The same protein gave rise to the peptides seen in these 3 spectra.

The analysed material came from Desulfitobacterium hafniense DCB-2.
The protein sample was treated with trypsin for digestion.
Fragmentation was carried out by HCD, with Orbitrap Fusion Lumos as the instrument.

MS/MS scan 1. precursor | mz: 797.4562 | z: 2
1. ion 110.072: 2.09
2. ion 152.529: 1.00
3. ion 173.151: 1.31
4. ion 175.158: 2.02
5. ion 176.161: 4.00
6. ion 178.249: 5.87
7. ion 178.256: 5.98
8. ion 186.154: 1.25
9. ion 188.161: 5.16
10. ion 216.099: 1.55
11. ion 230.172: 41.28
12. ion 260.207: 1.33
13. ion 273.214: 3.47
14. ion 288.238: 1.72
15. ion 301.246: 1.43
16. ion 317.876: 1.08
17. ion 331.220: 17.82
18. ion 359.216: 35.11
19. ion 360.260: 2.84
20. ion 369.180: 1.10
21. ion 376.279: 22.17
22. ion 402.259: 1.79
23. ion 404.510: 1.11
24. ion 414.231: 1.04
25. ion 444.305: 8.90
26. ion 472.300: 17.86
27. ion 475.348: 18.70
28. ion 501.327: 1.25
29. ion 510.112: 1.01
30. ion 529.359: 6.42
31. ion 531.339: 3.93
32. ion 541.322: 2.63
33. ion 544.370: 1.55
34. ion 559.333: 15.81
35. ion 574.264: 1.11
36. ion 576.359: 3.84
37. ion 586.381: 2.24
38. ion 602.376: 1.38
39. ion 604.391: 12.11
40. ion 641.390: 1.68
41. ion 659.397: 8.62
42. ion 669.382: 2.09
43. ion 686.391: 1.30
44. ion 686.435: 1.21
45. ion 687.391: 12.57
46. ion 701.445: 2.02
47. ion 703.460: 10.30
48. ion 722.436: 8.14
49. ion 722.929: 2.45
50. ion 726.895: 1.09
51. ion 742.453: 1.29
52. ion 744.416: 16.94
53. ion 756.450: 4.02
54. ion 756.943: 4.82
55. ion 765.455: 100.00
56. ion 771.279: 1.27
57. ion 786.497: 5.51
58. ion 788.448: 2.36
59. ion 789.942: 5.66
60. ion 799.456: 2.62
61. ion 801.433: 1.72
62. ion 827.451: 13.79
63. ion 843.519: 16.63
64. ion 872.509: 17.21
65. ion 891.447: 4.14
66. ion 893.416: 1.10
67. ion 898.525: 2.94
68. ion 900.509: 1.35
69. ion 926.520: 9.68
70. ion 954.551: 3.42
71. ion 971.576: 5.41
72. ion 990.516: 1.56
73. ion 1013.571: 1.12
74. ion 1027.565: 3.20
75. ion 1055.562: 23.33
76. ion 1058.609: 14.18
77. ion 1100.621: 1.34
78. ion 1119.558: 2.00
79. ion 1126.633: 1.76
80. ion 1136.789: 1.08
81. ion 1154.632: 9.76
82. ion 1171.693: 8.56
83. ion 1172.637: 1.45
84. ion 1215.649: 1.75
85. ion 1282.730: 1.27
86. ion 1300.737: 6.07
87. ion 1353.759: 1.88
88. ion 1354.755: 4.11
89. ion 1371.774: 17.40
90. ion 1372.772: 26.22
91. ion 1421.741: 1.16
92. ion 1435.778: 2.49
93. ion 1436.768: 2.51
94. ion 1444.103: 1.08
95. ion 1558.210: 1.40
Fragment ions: y1 +K(tmt) at 376.279, y2 +V at 475.348, y3 +E at 604.391, y4 +V at 703.460, b1 +(tmt)-E at 359.216, b2 +L at 472.300, b3 +S at 559.333, b4 +Q at 687.391, b5 +G at 744.416, b6 +M(ox) at 891.447, b7 +V at 990.516, b8 +E at 1119.558, y3-H2O at 586.381, y4-NH3 at 686.435, y5-CH4SO at 786.497, y6-CH4SO at 843.519, y7-CH4SO at 971.576, y8-CH4SO at 1058.609, y9-CH4SO at 1171.693, b3-H2O at 541.322, b4-H2O at 669.382, b6-CH4SO at 827.451, b7-CH4SO at 926.520, b8-CH4SO at 1055.562, b9-CH4SO at 1154.632, a1 at 331.220, a2 at 444.305, a3 at 531.339, a4 at 659.397, prec-CH4SO++ at 765.455, prec-H2O++ at 788.448, whole tag at 230.172
Call: (tmt)-ELSQGM(ox)VEVK(tmt)
Posterior probability: 99%

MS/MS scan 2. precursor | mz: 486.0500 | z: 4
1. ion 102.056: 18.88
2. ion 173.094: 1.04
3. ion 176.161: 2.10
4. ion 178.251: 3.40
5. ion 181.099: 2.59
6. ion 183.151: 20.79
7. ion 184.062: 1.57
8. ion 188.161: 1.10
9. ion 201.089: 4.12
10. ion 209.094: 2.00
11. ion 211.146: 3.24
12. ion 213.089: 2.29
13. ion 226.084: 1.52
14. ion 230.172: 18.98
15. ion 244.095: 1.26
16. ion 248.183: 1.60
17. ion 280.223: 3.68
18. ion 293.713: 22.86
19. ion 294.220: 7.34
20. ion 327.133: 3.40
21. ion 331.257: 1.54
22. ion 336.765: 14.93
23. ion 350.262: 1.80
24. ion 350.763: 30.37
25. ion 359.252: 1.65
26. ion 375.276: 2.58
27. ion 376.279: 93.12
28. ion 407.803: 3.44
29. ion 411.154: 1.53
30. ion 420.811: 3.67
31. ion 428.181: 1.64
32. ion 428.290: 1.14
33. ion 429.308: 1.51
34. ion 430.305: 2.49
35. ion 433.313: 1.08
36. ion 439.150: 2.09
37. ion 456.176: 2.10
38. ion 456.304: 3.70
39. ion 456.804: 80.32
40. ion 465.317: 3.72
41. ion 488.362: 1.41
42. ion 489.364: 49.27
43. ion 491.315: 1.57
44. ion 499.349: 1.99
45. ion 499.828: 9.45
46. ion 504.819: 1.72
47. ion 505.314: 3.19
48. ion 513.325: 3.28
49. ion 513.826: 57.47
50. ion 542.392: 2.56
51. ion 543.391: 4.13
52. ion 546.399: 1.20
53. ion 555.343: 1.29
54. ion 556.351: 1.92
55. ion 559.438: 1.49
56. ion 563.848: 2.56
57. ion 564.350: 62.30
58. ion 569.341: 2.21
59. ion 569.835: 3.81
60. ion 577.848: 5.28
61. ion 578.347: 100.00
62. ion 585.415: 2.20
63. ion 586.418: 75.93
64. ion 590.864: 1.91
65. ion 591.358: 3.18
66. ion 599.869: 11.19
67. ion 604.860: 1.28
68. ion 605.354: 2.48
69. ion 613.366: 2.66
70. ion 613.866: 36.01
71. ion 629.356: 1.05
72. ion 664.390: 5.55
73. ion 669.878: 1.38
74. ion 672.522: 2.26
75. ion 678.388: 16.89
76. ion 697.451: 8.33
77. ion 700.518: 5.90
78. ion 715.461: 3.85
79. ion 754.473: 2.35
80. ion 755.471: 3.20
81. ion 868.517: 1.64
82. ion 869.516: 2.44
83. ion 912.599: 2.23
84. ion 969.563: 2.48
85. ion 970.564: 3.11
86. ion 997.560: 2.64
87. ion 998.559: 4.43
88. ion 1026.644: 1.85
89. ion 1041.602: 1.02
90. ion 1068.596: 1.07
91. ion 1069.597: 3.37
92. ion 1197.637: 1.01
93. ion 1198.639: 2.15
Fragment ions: y1 +K(tmt) at 376.279, y2 +I at 489.364, y3 +P at 586.418, y3++ at 293.713, y4 +E at 715.461, b1++ +(tmt)-K(tmt) at 294.220, b2 +I at 700.518, b2++ at 350.763, b4 +PD at 912.599, b4++ at 456.804, b5 +N at 1026.644, b5++ at 513.826, b6++ +E at 578.347, b7++ +A at 613.866, b8++ +E at 678.388, y1-NH3 at 359.252, y4-H2O at 697.451, b5-H2O++ at 504.819, b5-NH3++ at 505.314, b6-H2O++ at 569.341, b6-NH3++ at 569.835, b7-H2O++ at 604.860, b7-NH3++ at 605.354, b8-NH3++ at 669.878, a1 at 559.438, a2 at 672.522, EA-CO internal at 173.094, IP-CO internal at 183.151, EA internal at 201.089, IP internal at 211.146, PD internal at 213.089, NE-H2O internal at 226.084, NE internal at 244.095, PDN internal at 327.133, PDNE internal at 456.176, imm(E) at 102.056, whole tag at 230.172
Call: (tmt)-K(tmt)IPDNEAEPIK(tmt)
Posterior probability: 99%

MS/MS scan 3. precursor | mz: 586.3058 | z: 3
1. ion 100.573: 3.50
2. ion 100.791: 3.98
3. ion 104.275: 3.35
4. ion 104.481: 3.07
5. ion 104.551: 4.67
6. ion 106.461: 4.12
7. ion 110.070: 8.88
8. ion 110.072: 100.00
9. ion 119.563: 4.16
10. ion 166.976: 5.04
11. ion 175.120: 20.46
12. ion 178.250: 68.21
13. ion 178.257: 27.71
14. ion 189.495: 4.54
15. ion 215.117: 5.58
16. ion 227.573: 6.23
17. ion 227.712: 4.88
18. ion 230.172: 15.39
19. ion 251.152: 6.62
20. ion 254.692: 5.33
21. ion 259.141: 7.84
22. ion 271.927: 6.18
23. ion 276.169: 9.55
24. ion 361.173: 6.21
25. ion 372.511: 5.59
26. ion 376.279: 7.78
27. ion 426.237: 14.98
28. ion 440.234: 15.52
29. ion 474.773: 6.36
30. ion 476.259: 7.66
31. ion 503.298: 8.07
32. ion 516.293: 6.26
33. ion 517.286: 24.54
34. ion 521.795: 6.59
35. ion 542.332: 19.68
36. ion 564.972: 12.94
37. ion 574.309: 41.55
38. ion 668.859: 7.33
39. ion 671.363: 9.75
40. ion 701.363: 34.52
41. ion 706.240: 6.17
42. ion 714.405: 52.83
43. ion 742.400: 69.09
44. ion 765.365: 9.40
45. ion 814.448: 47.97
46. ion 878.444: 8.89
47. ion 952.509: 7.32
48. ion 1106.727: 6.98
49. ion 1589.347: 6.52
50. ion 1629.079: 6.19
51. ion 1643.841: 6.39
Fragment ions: y1 +R at 175.120, y2 +T at 276.169, y4 +NI at 503.298, y6 +DM(ox) at 765.365, y7 +L at 878.444, b3 +(tmt)-TGE at 517.286, b4 +G at 574.309, b5 +P at 671.363, b6 +A at 742.400, b7++ +H at 440.234, y2-NH3 at 259.141, y6-CH4SO at 701.363, y7-CH4SO at 814.448, a6 at 714.405, prec-CH4SO+++ at 564.972, HL internal at 251.152, imm(H) at 110.072, whole tag at 230.172
Call: (tmt)-TGEGPAHLDM(ox)NITR
Posterior probability: 99%

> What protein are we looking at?
Chaperone protein DnaK (dnaK, B8FUN4).

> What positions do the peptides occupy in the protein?
ELSQGMVEVK (181-190), TGEGPAHLDMNITR (260-273), KIPDNEAEPIK (527-537).

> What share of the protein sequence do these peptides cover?
Of the 614 residues in the protein, the peptides cover 35, or 6%.